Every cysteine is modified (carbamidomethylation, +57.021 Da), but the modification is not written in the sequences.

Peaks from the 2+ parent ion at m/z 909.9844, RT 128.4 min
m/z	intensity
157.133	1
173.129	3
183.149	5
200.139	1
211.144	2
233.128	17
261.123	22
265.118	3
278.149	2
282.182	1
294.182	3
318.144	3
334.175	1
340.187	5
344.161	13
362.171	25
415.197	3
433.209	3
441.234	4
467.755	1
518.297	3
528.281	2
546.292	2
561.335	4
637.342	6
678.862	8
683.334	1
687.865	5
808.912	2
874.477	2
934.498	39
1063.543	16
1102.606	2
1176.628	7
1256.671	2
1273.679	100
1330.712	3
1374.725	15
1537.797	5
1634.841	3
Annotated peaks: 157.13 a2, 183.15 int PI-CO, 211.14 int PI, 233.13 int PY-CO, 261.12 int PY, 265.12 int YT, 282.18 b3, 340.19 int PIE, 344.16 int PYT-H2O, 362.17 int PYT, 433.21 int APYT, 441.23 int TPIE, 467.76 y8++, 518.30 a5, 528.28 b5-H2O, 546.29 b5, 561.34 y5, 637.34 y11++, 678.86 y12-H2O++, 687.87 y12++, 808.91 y14-H2O++, 934.50 y8, 1063.54 y9, 1176.63 y10, 1273.68 y11, 1374.73 y12, 1537.80 y13, 1634.84 y14
Best hit: LAPYTPIEPFEVLSSR (prob. 99%)
Modifications: none; Elemental formula: C85H131N19O25; Mass error: -1.2 ppm; Matched intensity: 92%; Source protein: histidinol-phosphate transaminase (CHLRE_16g672385v5, A8J3D3); Position in protein: 24-39; Taxon: Chlamydomonas reinhardtii; Observed mass: 1817.954 Da; Residues whose order the peaks leave open: L1-A2, P9-E11, V12-R16

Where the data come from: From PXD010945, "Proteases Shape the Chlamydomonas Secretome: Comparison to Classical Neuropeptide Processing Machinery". The material is from Chlamydomonas reinhardtii. The enzyme used for digestion was trypsin. Instrument | Orbitrap Fusion.